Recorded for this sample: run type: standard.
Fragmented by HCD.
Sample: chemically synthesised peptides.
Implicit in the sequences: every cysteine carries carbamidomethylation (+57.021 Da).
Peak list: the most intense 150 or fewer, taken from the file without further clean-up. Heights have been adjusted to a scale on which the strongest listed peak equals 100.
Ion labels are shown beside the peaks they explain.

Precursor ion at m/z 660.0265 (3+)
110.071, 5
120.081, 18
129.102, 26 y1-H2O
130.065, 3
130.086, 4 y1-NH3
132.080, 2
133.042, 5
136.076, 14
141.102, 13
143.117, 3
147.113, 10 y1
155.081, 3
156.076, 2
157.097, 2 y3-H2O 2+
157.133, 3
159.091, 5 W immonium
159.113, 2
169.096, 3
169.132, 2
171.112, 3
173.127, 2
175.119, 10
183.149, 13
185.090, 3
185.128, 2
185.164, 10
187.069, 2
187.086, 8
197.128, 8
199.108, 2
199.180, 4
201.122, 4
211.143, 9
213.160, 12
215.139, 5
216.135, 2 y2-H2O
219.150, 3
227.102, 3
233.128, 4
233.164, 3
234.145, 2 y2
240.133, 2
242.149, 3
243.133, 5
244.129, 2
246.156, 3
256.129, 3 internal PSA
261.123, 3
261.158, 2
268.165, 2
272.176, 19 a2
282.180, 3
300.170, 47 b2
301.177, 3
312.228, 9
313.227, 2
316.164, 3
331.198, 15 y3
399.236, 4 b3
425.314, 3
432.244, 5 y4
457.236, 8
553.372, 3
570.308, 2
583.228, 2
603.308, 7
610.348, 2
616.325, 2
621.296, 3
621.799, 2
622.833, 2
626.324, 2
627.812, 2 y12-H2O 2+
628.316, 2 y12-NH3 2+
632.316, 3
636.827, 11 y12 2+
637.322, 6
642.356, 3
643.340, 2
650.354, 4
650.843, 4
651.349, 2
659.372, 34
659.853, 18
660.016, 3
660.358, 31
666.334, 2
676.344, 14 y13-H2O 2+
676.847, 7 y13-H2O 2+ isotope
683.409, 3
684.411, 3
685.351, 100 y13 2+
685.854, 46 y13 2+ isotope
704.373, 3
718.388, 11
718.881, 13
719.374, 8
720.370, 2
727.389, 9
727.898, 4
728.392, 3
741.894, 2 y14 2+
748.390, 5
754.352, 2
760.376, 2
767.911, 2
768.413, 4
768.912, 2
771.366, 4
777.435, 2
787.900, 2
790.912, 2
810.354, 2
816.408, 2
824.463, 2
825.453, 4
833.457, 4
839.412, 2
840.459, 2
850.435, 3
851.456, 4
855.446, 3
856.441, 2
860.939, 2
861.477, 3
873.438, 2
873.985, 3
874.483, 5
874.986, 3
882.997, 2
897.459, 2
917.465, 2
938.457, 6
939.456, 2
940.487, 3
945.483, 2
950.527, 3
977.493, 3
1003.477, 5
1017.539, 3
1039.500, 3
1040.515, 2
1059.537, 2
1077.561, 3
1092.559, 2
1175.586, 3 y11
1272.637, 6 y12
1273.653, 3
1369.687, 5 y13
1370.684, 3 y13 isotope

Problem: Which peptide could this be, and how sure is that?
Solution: LWVPLPPSADDNLKTPSK (almost certain, 99%)

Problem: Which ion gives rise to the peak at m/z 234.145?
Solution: The peak at m/z 234.145 comes from y2, that is, the last 2 residues (SK), charge 1+.

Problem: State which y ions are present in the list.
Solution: y1, y2, y3, y4, y11, y12, y13 and y14.

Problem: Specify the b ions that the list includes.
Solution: b2 and b3.

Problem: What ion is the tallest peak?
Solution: Identity of m/z 685.351: y13 2+ - the last 13 residues (PPSADDNLKTPSK), charge 2+.